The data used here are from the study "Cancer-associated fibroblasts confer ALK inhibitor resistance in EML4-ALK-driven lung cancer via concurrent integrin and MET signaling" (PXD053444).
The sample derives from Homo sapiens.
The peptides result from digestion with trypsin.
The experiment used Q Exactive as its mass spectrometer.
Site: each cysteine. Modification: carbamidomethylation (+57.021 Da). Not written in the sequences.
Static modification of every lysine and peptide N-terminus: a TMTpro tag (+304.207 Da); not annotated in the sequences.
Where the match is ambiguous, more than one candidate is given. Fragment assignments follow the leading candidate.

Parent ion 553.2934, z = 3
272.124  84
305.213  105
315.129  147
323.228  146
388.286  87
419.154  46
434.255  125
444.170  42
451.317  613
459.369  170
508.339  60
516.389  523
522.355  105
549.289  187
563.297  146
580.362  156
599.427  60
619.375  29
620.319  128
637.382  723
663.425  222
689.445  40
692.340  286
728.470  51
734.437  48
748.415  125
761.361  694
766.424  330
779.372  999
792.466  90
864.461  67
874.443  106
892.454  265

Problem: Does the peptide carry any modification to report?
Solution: None to report.

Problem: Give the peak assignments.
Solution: y1 +K 451.317, y2 +E 580.362, y3 +G 637.382, y4 +E 766.424, b1 +E 434.255, b2 +E 563.297, b3 +E 692.340, b4 +S 779.372, b5 +I 892.454, y3-H2O 619.375, y4-H2O 748.415, b4-H2O 761.361, b5-H2O 874.443, a5 864.461, whole tag 305.213

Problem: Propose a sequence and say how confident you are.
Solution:
* EEESIEGEK [fairly high, 90%]

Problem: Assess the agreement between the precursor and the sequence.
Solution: Calculated m/z: 553.2974; error: -7.2 ppm.

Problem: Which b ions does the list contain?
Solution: b1, b2, b3, b4 and b5.